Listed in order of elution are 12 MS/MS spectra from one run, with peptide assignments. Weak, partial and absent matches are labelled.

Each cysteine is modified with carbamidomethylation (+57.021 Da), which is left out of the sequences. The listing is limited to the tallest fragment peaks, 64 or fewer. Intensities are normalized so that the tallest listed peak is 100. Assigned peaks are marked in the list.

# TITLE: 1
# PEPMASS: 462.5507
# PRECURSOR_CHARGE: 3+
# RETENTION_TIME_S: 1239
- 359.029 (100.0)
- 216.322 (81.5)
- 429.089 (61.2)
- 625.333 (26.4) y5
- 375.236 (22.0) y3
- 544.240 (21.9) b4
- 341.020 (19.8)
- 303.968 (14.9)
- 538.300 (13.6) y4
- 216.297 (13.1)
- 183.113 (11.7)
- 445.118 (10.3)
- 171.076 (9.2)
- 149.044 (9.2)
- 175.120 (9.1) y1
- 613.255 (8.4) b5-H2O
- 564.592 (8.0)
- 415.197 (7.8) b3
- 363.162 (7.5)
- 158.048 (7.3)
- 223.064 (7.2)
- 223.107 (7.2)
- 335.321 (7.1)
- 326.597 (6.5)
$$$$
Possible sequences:
#1 REEESESYTVR with an M+1 precursor (prob. 99%)

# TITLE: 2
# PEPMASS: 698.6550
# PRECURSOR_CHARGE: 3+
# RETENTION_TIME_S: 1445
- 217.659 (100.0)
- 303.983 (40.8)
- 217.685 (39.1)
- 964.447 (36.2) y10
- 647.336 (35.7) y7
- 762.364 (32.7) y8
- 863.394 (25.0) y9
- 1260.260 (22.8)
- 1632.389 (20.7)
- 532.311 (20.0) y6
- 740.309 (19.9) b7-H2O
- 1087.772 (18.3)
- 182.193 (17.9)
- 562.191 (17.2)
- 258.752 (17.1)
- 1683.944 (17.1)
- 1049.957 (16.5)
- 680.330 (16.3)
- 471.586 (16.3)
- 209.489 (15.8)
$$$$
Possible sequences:
#1 ENKEDAAAATETTN(+0.98)DTAAAAK (prob. 90%)

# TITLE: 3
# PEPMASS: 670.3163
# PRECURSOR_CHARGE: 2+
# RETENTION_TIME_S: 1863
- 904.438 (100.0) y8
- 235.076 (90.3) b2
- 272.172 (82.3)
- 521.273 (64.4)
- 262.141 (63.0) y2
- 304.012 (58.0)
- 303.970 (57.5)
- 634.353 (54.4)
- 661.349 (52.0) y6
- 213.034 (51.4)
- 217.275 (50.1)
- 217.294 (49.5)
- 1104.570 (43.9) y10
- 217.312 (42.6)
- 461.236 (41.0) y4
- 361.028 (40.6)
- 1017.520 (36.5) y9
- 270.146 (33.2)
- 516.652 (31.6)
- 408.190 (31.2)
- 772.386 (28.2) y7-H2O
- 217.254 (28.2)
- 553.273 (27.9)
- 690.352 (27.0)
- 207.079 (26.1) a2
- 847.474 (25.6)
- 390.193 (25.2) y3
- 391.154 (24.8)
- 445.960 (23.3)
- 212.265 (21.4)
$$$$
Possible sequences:
#1 M(+15.99)SSINESLAQDK with an M+1 precursor (prob. 99%)

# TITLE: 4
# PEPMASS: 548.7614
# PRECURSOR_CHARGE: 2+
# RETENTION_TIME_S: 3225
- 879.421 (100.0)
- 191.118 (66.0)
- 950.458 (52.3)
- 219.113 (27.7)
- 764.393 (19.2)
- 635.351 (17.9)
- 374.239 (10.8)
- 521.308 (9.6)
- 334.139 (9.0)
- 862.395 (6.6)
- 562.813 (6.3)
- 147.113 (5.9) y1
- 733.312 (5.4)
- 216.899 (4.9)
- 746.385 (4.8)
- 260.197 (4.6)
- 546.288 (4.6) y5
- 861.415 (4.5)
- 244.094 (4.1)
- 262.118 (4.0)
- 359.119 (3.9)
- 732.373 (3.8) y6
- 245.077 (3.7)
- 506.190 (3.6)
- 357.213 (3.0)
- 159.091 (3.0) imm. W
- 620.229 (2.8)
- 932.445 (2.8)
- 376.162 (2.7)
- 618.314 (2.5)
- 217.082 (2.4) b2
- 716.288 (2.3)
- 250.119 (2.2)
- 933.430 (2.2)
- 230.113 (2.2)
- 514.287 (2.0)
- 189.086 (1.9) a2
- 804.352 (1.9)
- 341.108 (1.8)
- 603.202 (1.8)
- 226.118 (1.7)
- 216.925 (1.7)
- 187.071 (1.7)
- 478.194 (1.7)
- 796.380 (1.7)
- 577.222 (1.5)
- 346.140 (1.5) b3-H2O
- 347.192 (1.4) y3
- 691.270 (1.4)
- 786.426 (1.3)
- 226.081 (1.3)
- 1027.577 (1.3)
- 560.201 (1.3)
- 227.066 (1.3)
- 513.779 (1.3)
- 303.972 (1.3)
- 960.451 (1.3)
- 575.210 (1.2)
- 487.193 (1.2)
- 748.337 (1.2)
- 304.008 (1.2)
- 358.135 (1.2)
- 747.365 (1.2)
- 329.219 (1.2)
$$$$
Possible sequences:
#1 DTFWAQAEK with an M+1 precursor (prob. 60%)

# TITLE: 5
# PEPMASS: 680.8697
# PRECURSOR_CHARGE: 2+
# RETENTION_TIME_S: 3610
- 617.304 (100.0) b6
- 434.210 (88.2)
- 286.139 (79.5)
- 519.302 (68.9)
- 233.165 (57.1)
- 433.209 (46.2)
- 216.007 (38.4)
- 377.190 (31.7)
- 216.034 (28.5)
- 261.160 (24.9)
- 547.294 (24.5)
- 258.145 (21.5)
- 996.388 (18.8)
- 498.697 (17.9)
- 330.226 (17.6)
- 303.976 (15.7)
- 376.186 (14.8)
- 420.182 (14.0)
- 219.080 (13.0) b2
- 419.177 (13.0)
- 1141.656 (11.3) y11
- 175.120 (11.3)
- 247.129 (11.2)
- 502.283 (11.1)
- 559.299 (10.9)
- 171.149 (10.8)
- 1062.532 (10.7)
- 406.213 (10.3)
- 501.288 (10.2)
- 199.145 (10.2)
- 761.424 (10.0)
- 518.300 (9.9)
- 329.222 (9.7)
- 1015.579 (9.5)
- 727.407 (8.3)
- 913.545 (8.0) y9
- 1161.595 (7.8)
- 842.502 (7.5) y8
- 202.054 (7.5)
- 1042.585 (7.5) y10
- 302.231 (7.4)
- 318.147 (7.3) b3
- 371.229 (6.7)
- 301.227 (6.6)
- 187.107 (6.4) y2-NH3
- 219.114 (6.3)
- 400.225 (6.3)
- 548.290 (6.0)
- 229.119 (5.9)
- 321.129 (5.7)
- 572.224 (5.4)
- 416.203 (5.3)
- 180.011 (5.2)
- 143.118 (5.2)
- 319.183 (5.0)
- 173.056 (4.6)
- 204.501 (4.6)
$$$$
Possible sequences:
#1 AM(+15.99)VEAVQLIANGK with an M+1 precursor (prob. 40%)

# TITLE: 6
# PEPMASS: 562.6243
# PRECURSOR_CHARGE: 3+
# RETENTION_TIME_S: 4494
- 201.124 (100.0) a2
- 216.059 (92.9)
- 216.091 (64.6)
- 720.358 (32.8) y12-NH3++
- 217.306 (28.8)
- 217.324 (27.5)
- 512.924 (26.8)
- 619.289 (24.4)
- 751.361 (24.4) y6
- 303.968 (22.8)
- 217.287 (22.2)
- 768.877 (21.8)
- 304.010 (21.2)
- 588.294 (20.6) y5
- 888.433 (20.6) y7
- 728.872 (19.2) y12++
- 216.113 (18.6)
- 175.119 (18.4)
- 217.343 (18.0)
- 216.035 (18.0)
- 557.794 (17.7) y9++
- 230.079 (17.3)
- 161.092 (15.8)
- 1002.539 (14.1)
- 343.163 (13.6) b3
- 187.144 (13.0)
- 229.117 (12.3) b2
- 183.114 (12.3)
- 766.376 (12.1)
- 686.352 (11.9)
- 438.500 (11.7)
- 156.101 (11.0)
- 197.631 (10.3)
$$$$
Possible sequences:
#1 DLNDILIHYPESQK with an M+1 precursor (prob. 90%)

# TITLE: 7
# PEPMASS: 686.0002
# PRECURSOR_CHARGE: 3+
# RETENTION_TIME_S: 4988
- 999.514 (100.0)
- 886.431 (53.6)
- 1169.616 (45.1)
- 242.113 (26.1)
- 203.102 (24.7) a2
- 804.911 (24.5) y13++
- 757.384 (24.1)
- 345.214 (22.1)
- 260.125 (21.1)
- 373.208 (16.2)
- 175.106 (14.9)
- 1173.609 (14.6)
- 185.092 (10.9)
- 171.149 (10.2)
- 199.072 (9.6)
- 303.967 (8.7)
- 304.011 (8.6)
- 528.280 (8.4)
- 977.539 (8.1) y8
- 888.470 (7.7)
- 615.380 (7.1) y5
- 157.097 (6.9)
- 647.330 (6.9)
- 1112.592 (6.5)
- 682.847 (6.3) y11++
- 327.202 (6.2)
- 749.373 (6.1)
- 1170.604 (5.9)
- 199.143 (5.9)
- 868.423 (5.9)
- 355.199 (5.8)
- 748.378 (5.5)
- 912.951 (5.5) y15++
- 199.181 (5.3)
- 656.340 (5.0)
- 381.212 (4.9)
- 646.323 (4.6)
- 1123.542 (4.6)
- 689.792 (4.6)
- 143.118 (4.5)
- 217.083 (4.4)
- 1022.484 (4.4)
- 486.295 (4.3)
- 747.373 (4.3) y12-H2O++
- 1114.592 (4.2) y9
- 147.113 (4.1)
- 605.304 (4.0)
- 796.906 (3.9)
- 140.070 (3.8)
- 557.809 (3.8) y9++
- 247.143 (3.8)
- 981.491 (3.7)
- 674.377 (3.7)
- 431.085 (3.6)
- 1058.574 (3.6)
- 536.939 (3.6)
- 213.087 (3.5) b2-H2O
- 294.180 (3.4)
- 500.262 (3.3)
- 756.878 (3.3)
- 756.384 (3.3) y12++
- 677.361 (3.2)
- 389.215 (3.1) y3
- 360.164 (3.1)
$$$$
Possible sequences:
#1 ETSEPFSYHNTFLLVDR with an M+1 precursor (prob. 90%)

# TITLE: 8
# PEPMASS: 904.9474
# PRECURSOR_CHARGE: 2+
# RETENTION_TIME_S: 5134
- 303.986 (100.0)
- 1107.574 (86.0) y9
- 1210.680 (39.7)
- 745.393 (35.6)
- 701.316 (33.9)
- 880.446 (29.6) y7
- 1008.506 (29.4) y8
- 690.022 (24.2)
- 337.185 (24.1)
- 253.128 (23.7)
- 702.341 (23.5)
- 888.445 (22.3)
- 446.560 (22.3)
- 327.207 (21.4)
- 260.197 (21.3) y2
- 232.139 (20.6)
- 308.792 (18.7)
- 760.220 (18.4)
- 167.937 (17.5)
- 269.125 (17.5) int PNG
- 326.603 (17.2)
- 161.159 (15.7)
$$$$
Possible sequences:
#1 FGDPNGIVQFTEQDLK with an M+1 precursor (prob. 85%)
#2 FGDPN(+0.98)GIVQFTEQDLK (prob. 5%)
A deamidated peptide is hard to tell from a heavier isotope of the unmodified one.

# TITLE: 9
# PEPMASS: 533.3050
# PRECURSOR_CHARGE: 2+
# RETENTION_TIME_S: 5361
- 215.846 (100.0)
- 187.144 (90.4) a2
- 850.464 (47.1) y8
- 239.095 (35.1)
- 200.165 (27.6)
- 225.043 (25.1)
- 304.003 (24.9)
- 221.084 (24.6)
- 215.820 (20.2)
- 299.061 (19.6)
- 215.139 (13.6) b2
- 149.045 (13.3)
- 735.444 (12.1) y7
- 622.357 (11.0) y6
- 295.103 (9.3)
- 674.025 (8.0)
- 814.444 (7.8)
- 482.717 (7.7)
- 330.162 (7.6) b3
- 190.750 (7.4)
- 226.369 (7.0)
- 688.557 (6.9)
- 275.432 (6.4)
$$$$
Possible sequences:
#1 TIDLSAFGIK with an M+1 precursor (prob. 75%)

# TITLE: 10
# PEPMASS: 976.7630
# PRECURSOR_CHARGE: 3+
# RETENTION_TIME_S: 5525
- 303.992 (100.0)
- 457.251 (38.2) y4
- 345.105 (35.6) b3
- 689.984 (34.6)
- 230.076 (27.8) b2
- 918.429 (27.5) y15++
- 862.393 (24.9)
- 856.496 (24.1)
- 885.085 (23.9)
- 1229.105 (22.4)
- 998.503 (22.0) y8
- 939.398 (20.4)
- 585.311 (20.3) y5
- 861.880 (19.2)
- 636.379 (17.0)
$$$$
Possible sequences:
#1 NDDFDNEEILTYEEMALYHQPANR with an M+1 precursor (prob. 75%)
#2 NDDFDN(+0.98)EEILTYEEMALYHQPANR (prob. 15%)
A deamidated peptide is hard to tell from a heavier isotope of the unmodified one.

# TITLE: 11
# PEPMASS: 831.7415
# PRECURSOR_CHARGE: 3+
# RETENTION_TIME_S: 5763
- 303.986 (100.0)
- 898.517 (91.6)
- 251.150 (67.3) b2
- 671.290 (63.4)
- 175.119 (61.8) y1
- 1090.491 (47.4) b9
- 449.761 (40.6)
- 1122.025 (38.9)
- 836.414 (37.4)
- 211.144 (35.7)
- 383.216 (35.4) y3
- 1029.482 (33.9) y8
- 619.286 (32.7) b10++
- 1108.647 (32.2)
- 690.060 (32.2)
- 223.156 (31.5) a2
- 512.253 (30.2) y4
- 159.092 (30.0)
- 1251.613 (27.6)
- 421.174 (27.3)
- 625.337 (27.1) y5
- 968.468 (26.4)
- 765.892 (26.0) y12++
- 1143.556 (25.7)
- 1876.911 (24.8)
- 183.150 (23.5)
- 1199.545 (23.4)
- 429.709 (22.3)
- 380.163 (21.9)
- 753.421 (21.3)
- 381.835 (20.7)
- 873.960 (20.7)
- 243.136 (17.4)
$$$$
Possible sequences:
#1 HLNYGEFTQFLLEM(+15.99)QLEHAR with an M+1 precursor (prob. 90%)

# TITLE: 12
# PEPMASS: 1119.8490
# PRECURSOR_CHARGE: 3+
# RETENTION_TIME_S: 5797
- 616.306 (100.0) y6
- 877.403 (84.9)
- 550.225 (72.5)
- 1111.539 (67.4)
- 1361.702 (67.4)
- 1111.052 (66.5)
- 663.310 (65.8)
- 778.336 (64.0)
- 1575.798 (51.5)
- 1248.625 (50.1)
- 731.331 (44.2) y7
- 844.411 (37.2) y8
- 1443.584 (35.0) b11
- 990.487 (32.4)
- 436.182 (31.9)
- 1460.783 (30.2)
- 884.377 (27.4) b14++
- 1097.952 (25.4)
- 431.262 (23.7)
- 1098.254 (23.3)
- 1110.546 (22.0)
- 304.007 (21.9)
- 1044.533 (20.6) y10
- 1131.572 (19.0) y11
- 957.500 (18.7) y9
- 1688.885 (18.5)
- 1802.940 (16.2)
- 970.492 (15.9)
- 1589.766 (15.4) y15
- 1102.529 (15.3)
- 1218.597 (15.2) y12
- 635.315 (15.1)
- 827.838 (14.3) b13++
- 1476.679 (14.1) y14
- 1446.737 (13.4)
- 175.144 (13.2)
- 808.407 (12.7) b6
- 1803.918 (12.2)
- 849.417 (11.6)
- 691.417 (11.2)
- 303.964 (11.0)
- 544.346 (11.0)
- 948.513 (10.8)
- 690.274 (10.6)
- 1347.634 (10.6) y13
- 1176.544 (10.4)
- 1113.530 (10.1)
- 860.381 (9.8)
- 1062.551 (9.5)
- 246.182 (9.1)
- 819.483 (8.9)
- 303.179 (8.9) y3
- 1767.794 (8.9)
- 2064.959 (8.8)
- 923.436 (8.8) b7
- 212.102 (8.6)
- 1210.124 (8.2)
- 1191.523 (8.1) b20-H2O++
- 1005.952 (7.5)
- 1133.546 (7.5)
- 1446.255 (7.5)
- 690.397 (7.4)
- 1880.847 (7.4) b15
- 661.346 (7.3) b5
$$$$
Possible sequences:
#1 RTQQFFDEM(+15.99)EDPNLLEESSSLLDPSEAGR with an M+1 precursor (prob. 99%)

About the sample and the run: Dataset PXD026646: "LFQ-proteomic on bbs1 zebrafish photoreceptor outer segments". The origin of the sample is Danio rerio. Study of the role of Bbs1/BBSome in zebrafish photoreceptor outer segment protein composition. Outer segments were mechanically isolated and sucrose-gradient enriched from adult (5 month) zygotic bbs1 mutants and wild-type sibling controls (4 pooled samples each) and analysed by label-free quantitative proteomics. Outer segments isolated from dissected retinae, sucrose gradient enrichment, iST kit digestion (trypsin), iRT spike-in; nanoLC C18 (M-Class) on Q Exactive HF-X, DDA top20 HCD, label-free quantification. Sample conditions: material: photoreceptor outer segments (retina); genotype: bbs1 knockout; time: adult, 5 months; extract: sucrose gradient enriched outer segments. Digestion was done with trypsin. The fragments were produced by HCD.